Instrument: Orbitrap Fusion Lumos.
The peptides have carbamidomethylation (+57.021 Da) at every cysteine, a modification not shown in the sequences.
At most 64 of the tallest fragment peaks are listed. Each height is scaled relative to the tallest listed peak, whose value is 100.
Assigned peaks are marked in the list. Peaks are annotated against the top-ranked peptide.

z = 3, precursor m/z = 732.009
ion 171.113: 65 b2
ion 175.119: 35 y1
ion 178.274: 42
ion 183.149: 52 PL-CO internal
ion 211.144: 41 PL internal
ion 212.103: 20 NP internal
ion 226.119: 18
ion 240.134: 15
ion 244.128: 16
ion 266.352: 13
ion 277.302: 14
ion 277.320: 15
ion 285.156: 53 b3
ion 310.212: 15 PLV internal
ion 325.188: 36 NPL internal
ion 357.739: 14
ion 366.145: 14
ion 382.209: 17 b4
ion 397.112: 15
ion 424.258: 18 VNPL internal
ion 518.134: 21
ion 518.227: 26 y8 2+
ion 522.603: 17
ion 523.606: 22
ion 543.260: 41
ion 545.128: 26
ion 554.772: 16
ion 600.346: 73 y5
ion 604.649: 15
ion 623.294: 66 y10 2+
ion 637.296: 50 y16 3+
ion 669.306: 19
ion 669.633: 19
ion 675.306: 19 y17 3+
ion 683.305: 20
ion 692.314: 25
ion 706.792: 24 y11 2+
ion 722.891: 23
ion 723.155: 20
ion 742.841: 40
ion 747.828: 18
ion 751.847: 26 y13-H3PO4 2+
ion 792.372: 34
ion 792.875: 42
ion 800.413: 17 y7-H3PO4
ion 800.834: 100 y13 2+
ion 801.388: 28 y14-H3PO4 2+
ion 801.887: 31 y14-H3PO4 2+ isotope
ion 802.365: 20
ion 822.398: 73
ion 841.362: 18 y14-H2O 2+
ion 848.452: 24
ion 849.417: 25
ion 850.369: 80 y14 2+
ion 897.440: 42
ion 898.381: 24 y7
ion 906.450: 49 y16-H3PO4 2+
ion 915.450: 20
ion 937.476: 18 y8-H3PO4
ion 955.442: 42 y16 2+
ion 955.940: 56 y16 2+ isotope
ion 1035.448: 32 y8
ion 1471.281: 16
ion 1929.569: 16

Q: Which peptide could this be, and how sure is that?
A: AVNPLVTSS[+79.9663]PIHMS[+79.9663]PLQSR
Match confidence: probable, 90%
Next best: AVNPLVTS[+79.9663]SPIHMS[+79.9663]PLQSR (unlikely, 5%)
Same sequence; the site is what is uncertain.